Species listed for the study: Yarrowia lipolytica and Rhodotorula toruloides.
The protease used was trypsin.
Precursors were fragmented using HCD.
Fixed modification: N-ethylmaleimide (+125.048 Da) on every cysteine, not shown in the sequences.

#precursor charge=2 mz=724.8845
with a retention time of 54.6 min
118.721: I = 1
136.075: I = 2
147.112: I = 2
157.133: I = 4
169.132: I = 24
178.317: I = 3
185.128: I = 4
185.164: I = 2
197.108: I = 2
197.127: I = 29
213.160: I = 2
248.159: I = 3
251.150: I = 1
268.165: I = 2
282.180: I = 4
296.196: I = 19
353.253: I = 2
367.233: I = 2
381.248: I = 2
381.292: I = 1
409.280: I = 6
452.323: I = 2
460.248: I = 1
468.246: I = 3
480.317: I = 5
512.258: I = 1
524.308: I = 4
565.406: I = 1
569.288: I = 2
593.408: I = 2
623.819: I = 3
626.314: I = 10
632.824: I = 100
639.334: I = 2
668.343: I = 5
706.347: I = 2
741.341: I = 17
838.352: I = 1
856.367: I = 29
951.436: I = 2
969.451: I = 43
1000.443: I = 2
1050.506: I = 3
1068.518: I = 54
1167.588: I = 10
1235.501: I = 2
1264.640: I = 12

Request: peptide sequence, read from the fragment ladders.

Precursor at m/z 724.8845 and 2+, hence neutral mass 1447.754 Da.

y ladder, read from the C-terminal end, beginning with water plus a proton (19.018):
y1 147.112: +128.094 = K
y2 248.159: +101.047 = T
y4 468.246: +220.087 = a gap, perhaps G + Y
y5 569.288: +101.042 = T
y6 626.314: +57.026 = G
y7 741.341: +115.027 = possibly D
y8 856.367: +115.026 = D
y9 969.451: +113.084 = L/I
y10 1068.518: +99.067 = V
y11 1167.588: +99.070 = V
y12 1264.640: +97.052 = P
From the last y ion up to MH+: 184.12 = a gap, perhaps A + L/I

b ions read from the N-terminal end; the starting point is a proton (1.007):
b2 185.128: +184.121 = a gap, perhaps A + L/I
b3 282.180: +97.052 = P
b4 381.248: +99.068 = V
b5 480.317: +99.069 = V

Combined: <184.121>PVVLD<115.027>GT<220.087>TK. These steps give only the mass of each gap. L stands for leucine or isoleucine, which have the same mass.

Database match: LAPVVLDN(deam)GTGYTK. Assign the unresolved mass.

LA weighs 184.121, for the gap of 184.121.
N(deam) weighs 115.027, for the gap of 115.027.
GY weighs 220.085, for the gap of 220.087.
Peptide mass: 1447.756 Da (calculated).

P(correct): 99%
Identified fragments:
y1 147.11
y2 248.16
y4 468.25
y5 569.29
y6 626.31
y7 741.34
y8 856.37
y9 969.45
y10 1068.52
y11 1167.59
y12 1264.64
y12 2+ 632.82
y13 2+ 668.34
b2 185.13
b3 282.18
b4 381.25
b5 480.32
y8-H2O 838.35
y9-H2O 951.44
y10-H2O 1050.51
y12-H2O 2+ 623.82
a2 157.13
a4 353.25
a5 452.32
int. PV-CO 169.13
int. VL-CO 185.16
int. PV 197.13
int. VL 213.16
int. APV 268.17
int. PVV 296.20
int. APVV 367.23
int. PVVL 409.28
int. PVVLD 524.31
int. PVVLDN(deam) 639.33
Y immonium 136.08